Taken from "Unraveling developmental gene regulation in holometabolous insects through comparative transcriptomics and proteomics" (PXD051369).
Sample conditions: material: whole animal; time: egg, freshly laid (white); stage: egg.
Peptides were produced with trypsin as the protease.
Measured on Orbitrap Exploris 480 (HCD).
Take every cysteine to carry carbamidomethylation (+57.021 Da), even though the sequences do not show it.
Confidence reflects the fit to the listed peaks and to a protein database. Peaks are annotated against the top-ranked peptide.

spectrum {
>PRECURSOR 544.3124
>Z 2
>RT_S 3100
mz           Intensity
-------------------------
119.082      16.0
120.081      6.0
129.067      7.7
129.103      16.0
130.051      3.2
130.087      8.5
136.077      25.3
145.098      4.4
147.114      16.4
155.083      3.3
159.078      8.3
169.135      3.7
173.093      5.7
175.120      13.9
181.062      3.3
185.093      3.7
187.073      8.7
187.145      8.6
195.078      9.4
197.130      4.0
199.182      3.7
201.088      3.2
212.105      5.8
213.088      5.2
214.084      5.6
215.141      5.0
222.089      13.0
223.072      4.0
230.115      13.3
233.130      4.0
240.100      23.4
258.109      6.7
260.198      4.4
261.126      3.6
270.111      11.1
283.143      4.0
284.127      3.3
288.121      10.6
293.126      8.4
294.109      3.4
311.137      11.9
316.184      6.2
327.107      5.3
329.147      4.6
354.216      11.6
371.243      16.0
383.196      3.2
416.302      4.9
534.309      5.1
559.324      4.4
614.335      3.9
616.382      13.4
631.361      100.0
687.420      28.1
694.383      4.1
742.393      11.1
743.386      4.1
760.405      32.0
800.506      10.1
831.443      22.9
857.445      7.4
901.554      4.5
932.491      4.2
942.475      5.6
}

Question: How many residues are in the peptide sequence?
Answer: 10 residues.

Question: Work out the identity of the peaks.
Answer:
y1-H2O: 129.10
y1-NH3: 130.09
y1: 147.11
a2: 159.08
b2: 187.07
b3-H2O: 270.11
b3: 288.12
b4-H2O: 383.20
y3: 416.30
y5: 616.38
y6: 687.42
y7: 800.51
y8: 901.55

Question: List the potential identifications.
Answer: DATLAAELRK
Confidence: very high, 99%